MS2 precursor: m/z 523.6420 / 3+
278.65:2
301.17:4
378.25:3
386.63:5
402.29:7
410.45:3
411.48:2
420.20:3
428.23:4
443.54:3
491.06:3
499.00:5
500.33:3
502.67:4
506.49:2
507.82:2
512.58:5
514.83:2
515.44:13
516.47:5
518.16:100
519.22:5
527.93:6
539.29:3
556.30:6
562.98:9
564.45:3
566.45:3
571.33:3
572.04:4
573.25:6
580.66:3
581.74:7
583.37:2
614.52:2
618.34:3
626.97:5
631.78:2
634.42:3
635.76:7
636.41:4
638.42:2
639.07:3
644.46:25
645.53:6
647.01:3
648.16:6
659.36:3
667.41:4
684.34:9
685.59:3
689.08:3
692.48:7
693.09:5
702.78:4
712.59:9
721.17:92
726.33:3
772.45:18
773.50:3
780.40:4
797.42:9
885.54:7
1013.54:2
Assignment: KGLEQQLKEIQVR
ID confidence: 0.99
Alternatives: nothing close
PTMs: none; Molecular formula: C68H121N21O21; Theoretical neutral mass: 1567.9046 Da; Precursor mass error: -0.3 ppm; Cleavages seen: 9 of 12; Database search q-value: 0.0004; Protein match: Myosin-4 (unc-54, P02566); Residues: 1793-1805; Organism: Caenorhabditis elegans; Observed mass: 1567.904 Da; Stretches of unproven order: L3-E4, Q11-R13
Peak identities: {"402.29": "y3", "428.23": "b4", "515.44": "y4", "516.47": "y4 13C", "539.29": "b5-NH3", "556.30": "b5", "571.33": "y9(2+)", "644.46": "y5", "645.53": "y5 13C", "684.34": "b6", "692.48": "y11(2+)", "721.17": "y12(2+)", "772.45": "y6", "773.50": "y6 13C", "797.42": "b7", "885.54": "y7", "1013.54": "y8"}

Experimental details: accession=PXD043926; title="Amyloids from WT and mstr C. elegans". The sample analysed here came from Caenorhabditis elegans. Experimental condition: strain: N2; genotype: wild type; material: whole worms; time: young adult; extract: amyloid enrichment (water-recovered, NaCl-precipitated insoluble fraction). Proteins were cut into peptides with trypsin. The spectra come from Orbitrap Fusion Lumos, and fragmentation was by HCD. Fragment m/z values are accurate only to about 0.5.